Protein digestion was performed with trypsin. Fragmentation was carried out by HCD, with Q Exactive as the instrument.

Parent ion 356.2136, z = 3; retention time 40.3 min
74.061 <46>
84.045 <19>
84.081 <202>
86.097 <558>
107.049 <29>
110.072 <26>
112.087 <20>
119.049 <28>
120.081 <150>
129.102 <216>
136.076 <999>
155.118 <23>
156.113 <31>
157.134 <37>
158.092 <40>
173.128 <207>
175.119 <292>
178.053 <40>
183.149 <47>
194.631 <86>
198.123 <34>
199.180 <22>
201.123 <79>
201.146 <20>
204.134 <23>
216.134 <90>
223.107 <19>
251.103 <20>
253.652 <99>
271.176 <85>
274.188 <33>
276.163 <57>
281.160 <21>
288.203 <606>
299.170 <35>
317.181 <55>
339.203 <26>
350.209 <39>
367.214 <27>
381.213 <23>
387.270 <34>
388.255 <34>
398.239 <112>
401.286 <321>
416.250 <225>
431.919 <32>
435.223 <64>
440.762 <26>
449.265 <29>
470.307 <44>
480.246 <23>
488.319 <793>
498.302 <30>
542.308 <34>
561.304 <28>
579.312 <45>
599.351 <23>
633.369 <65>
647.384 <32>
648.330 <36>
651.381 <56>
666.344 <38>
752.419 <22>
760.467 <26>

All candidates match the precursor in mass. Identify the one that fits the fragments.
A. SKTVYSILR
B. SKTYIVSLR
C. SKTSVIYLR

Choice A (SKTVYSILR). Matched b and y fragment ions: 11 for A, 5 for B and 4 for C.

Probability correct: 0.99
Fragment matches: immonium T (74.06) | immonium K-NH3 (84.08) | immonium L/I (86.10) | immonium R-NH3 (112.09) | immonium Y (136.08) | y1-NH3 (158.09) | TV-CO internal (173.13) | y1 (175.12) | b2-H2O (198.12) | TV internal (201.12) | y3^2 (201.15) | b2 (216.13) | YS-CO internal (223.11) | YS internal (251.10) | y2-NH3 (271.18) | y2 (288.20) | b3-H2O (299.17) | b3 (317.18) | precursor-H2O^3 (350.21) | y6-NH3^2 (367.21) | b7-H2O^2 (381.21) | a4 (388.26) | b4-H2O (398.24) | y3 (401.29) | b4 (416.25) | y4-H2O (470.31) | y4 (488.32) | b5-H2O (561.30) | b5 (579.31) | y5-H2O (633.37) | b6-H2O (648.33) | y5 (651.38) | b6 (666.34)